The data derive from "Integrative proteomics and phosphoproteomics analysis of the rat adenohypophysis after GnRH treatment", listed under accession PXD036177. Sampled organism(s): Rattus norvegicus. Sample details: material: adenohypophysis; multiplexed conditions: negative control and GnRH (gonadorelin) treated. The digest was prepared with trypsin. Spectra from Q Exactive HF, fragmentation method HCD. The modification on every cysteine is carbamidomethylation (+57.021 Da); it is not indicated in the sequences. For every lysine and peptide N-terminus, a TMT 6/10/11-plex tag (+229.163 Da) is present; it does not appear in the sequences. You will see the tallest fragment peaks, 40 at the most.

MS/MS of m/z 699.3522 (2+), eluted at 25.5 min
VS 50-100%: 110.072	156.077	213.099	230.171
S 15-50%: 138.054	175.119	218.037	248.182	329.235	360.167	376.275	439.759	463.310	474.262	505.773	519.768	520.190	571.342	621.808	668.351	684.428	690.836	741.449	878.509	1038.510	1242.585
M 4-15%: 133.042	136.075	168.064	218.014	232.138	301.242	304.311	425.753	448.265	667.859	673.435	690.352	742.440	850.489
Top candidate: VQNIGHCFGH
Chance of being right: 99%
Formula: C58[13C]4H93N18[15N]O16S | Calculated monoisotopic mass: 1396.6873 Da | Precursor mass error: +1.8 ppm | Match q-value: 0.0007 | Source protein: tRNA (34-2'-O)-methyltransferase regulator WDR6 (Wdr6, Q5XFW6) | Protein's organism: Rattus norvegicus | Observed mass: 1396.690 Da | Cleavage: one end was not made by the enzyme
Assignments: immonium H 110.072 | immonium C(cam) 133.042 | y1 156.077 | y2 213.099 | tag ion 230.171 | a1 301.242 | b1 329.235 | y3 360.167 | b6(2+) 439.759 | b7(2+) 519.768 | y4 520.190 | b3 571.342 | b9(2+) 621.808 | b4 684.428 | parent-H2O(2+) 690.352 | parent-NH3(2+) 690.836 | b5 741.449 | b6 878.509